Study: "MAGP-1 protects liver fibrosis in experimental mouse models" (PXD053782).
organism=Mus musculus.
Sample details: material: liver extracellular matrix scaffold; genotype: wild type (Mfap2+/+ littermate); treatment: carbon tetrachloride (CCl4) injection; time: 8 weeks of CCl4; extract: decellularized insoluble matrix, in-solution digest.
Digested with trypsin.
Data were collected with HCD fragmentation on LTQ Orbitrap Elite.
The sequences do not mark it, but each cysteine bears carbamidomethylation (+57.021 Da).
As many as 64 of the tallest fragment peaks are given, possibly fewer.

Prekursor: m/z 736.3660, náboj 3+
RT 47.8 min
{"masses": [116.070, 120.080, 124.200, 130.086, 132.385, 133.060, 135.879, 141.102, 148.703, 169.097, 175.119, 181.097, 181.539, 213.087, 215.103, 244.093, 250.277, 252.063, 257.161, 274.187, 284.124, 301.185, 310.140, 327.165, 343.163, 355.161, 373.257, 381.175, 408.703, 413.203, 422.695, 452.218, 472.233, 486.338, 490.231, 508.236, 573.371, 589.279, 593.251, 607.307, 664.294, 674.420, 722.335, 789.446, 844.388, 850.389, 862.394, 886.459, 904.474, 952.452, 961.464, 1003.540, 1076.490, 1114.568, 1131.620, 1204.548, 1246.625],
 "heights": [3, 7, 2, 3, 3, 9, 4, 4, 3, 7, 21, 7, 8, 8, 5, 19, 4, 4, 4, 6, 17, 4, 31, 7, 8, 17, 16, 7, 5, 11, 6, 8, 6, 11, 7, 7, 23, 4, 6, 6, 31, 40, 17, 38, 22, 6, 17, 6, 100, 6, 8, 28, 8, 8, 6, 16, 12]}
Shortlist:
1) APDAPPDPTVDQVDDTSIVVR (99%)
Mods: none
Calculated mass: 2206.0754 Da
Backbone bonds with an ion: 17 of 20
Observed mass: 2206.076 Da
Peptide ends: one end was not made by the enzyme
Order taken from the database: A1-P2, P6-D7, P8-T9
Labelled peaks: a2 = 141.10, b2 = 169.10, y1 = 175.12, internal PD = 213.09, internal VD = 215.10, internal DQ = 244.09, y2-NH3 = 257.16, y2 = 274.19, b3 = 284.12, internal PPD = 310.14, a4 = 327.17, internal VDQ = 343.16, b4 = 355.16, y3 = 373.26, internal PDAP = 381.18, internal DPTV = 413.20, b5 = 452.22, y4 = 486.34, y5 = 573.37, internal PPDPTV = 607.31, b7 = 664.29, y6 = 674.42, y7 = 789.45, b9-H2O = 844.39, b9 = 862.39, y8-H2O = 886.46, y8 = 904.47, b10 = 961.46, y9 = 1003.54, b11 = 1076.49, y10-NH3 = 1114.57, b12 = 1204.55, y11 = 1246.63